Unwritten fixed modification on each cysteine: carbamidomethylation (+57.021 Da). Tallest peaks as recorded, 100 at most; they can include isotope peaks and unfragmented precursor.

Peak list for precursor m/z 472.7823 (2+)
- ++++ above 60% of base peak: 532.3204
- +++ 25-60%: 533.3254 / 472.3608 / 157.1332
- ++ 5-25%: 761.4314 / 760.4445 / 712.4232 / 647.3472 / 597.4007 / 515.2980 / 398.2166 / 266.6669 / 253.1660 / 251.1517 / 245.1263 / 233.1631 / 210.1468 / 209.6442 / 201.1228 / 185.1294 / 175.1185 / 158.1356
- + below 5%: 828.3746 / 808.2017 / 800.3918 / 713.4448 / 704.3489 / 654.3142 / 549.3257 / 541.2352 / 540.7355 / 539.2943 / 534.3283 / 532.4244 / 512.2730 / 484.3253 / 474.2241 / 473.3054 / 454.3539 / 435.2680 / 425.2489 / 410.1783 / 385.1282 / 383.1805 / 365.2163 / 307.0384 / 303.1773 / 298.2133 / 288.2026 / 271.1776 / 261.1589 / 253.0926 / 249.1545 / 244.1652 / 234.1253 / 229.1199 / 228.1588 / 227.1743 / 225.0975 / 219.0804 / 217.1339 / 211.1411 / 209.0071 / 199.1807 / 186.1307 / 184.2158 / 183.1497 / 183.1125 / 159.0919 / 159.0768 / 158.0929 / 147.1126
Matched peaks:
y1 +R: 175.12
y2 +L: 288.20
y3 +F: 435.27
y4 +P: 532.32
y4²⁺: 266.67
y5 +D: 647.35
y6 +L: 760.44
b2 +AL: 185.13
b3 +L: 298.21
y1-NH3: 158.09
y2-NH3: 271.18
y4-NH3: 515.30
a2: 157.13
internal LL-CO: 199.18
internal LD-CO: 201.12
internal PF-CO: 217.13
internal LL: 227.17
internal LD: 229.12
internal FL-CO: 233.16
internal PF: 245.13
internal FL: 261.16
a2 iso1: 158.14
b2 iso1: 186.13
y4 iso1: 533.33
y4 iso2: 534.33
Best candidate: ALLDPFLR (99%)
Calculated monoisotopic mass: 943.5491 Da; Bond coverage: 6 of 7; From protein: Coiled-coil domain-containing protein 188 (CCDC188, H7C350); Protein's organism: Homo sapiens; Precursor neutral mass: 943.550 Da; Residues the ladder does not order: A1-L2

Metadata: The material is from Homo sapiens. The sample: material: whole ejaculate; clinical group: healthy normozoospermic fertile. Digestion enzyme: trypsin. Measured on Q Exactive HF.